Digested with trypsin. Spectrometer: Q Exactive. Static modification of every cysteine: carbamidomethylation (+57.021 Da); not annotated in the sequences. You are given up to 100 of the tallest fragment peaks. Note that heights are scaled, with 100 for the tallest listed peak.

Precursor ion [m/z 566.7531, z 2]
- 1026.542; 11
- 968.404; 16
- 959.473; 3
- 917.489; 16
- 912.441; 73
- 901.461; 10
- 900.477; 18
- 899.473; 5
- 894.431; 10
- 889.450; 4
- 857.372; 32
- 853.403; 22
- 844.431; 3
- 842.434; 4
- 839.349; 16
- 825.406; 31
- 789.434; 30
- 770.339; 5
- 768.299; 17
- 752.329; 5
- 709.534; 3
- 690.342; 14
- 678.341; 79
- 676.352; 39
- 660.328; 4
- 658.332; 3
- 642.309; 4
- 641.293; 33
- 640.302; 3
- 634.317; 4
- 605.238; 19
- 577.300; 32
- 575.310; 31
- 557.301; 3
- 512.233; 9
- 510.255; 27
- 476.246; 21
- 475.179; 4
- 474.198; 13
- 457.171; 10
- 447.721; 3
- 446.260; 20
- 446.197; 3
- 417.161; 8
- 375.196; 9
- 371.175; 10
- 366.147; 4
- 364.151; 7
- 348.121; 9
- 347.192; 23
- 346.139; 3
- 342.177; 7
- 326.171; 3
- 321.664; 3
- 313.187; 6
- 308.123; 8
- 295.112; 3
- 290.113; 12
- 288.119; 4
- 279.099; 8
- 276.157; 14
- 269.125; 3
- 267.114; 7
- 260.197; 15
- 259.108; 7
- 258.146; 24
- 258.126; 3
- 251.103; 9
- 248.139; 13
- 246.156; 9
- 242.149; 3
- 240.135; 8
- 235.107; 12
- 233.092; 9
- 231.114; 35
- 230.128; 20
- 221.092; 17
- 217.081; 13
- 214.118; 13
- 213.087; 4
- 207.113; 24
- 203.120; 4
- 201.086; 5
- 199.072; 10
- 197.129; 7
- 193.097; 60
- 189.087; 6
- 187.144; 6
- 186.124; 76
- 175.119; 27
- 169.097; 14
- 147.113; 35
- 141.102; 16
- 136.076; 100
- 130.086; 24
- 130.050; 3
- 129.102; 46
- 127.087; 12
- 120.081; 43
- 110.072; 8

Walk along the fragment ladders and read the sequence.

The precursor, m/z 566.7531 with charge state 2+, has neutral mass 1131.492 Da.

y-ion ladder, read starting at the C-terminus, from H2O plus a proton (19.018):
y1 147.113: +128.095 = K
y2 276.157: +129.044 = E
y3 347.192: +71.035 = A
y4 510.255: +163.063 = Y
y5 641.293: +131.038 = M
y6 770.339: +129.046 = E
y7 857.372: +87.033 = S
Last y ion to MH+: 275.13 = maybe F + Q, or K + M(+15.99); order not shown

Together the steps give {275.13}SEMYAEK, with each open stretch written as its mass.

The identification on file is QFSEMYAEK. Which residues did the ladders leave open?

- QF: calculated 275.127, observed 275.13
The whole peptide comes to 1131.491 Da, against 1131.492 measured.

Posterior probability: 0.99
Annotated peaks: 136.076 Imm-Y; 129.102 y1-H2O; 120.081 Imm-F; 147.113 y1; 641.293 y5; 857.372 y7; 510.255 y4; 258.146 y2-H2O; 130.086 y1-NH3; 347.192 y3; 605.238 b5-H2O; 768.299 b6-H2O; 276.157 y2; 248.139 a2; 474.198 b4-H2O; 348.121 int(SEM); 259.108 b2-NH3; 364.151 int(FSE); 752.329 y6-H2O; 770.339 y6; 475.179 b4-NH3; 366.147 int(MYA); 346.139 b3-NH3; 258.126 b2-H2O
Further peaks fit a co-eluting peptide: NVQLTEGEIK (2+, m/z 565.81): 214.118 b2; 260.197 y2; 342.177 b3; 446.260 y4; 676.352 y6; 789.434 y7; 917.489 y8